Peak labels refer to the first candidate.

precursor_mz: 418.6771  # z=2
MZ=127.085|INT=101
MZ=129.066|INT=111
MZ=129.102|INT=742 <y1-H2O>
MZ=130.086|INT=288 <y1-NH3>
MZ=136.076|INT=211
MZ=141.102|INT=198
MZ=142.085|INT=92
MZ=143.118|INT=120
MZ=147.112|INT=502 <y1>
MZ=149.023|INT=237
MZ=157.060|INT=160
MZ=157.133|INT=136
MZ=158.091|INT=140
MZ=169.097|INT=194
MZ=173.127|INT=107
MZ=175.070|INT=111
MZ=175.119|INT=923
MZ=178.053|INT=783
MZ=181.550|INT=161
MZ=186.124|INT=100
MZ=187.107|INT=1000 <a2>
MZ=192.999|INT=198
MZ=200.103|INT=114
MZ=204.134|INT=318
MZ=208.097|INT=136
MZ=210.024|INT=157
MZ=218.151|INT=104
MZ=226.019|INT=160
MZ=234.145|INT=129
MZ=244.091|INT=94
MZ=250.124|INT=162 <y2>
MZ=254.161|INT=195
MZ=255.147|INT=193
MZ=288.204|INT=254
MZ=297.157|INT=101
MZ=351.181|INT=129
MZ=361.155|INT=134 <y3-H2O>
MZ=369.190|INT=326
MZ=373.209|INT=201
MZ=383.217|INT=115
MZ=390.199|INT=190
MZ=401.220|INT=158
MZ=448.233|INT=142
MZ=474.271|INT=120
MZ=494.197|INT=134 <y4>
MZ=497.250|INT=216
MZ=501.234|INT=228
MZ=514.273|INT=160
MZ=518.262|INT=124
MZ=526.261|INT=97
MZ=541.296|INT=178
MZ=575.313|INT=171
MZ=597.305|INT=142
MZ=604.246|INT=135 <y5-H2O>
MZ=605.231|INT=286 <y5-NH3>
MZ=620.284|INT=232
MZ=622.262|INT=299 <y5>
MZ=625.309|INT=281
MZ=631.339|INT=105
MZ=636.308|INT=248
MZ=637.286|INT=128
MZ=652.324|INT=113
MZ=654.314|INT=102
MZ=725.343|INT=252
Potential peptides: {"DVQDECK": "95%"}
Calculated monoisotopic mass: 835.3382 Da
Mass error: +1.7 ppm
Explained intensity: 27%
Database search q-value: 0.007
Protein match: Oxaloacetate tautomerase FAHD1, mitochondrial (FAHD1, Q6P587)
Neutral mass: 835.340 Da
Residues whose order the peaks leave open: D1-V2, D4-E5

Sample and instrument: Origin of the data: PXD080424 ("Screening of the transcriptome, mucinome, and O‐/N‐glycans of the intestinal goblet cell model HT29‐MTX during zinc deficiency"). The sample was sourced from Homo sapiens. Proteins were cut into peptides with trypsin. Fragment spectra were generated by HCD and measured on Orbitrap Eclipse.